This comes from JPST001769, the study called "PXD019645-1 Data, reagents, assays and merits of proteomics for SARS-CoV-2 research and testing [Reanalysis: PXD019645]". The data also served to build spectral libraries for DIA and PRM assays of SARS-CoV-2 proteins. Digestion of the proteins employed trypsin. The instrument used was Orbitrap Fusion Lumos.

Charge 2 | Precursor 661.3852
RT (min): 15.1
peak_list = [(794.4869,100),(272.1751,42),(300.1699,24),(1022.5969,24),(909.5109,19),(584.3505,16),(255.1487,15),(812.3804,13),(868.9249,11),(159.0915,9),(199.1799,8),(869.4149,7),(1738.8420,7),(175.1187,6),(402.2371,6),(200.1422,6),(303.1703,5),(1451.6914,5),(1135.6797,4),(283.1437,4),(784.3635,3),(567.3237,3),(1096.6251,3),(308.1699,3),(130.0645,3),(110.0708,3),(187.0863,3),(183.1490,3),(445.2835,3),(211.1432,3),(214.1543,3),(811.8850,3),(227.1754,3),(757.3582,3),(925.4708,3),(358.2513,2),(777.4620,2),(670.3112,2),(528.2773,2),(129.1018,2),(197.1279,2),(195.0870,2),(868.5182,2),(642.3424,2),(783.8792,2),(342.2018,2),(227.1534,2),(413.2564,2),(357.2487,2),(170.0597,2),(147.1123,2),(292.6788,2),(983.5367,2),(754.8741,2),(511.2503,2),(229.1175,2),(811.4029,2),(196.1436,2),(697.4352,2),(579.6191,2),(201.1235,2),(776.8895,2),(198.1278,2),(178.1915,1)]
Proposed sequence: WLIDPLPVNVR
Posterior probability: 99%
PTMs: none
Intensity explained: 65%
Bond coverage: 7 of 10
Observed mass: 1320.756 Da
Residues the ladder does not order: P7-V10
Annotated peaks: 175.1187 = y1, 584.3505 = y5, 292.6788 = y5^2, 697.4352 = y6, 794.4869 = y7, 909.5109 = y8, 1022.5969 = y9, 1135.6797 = y10, 300.1699 = b2, 413.2564 = b3, 528.2773 = b4, 567.3237 = y5-NH3, 777.4620 = y7-NH3, 272.1751 = a2, 183.1490 = int(PL-CO), 197.1279 = int(PV), 199.1799 = int(LI-CO), 201.1235 = int(ID-CO), 211.1432 = int(PL), 227.1754 = int(LI), 229.1175 = int(ID), 342.2018 = int(LID), 159.0915 = immonium W